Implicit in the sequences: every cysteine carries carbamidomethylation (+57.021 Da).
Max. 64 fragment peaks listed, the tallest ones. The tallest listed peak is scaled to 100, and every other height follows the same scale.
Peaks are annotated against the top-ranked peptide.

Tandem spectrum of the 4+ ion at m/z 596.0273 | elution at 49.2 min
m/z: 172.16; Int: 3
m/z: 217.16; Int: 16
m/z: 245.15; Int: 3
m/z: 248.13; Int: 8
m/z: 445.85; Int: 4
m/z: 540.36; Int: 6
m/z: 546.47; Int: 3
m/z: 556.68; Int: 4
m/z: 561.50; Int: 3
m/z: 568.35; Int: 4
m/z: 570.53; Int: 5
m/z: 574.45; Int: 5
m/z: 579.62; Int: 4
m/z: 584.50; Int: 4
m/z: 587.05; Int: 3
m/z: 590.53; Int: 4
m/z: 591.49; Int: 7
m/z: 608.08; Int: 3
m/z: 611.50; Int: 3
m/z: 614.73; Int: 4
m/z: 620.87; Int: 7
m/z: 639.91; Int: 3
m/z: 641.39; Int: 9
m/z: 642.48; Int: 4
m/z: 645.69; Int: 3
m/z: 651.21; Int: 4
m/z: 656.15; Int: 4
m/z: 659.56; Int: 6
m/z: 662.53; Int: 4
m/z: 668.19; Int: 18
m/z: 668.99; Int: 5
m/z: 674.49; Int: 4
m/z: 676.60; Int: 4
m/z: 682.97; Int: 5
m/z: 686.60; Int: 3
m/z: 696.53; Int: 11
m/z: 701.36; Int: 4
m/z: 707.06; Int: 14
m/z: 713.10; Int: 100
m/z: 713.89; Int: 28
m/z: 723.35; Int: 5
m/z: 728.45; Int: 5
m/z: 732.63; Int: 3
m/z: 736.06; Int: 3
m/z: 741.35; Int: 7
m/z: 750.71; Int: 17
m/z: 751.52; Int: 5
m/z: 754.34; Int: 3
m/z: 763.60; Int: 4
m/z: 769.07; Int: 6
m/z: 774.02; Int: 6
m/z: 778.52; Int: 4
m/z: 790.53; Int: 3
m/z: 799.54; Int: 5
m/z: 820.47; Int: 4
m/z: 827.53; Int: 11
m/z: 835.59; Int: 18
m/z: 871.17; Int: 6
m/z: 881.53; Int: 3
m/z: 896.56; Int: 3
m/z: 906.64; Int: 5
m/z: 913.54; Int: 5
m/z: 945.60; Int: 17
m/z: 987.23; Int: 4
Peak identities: 248.13 -> y2 +TK; 540.36 -> y4 +YE; 641.39 -> y5 +T; 713.10 -> y17+++; 750.71 -> y18+++ +L; 245.15 -> b2 +ML; 728.45 -> b6; 639.91 -> b10++; 696.53 -> b11++ +L; 835.59 -> b13++ +YD; 217.16 -> a2; 827.53 -> y7 or y13++; 642.48 -> y5 iso1
Ranking:
  MLPDRDCRYALYDATYETK - high, 99%
PTMs: only the fixed ones
Theoretical neutral mass: 2380.0828 Da
Intensity explained: 43%
Bond coverage: 9 of 18
Source protein: Cofilin-1 (CFL1, A0ABM5F4G7)
Protein positions: 74-92
Organism: Pogona vitticeps
Stretches of unproven order: P3-D6, C7-A10, Y12-D13, Y16-E17, T18-K19

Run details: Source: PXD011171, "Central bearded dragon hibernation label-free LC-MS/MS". This one is from Pogona vitticeps. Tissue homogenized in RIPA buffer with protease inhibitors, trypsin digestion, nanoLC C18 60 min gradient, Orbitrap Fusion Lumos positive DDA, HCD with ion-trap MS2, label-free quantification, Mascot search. The digestion used trypsin. The instrument in this experiment was Orbitrap Fusion Lumos. Fragments were measured at unit resolution, so match them within 0.5 m/z.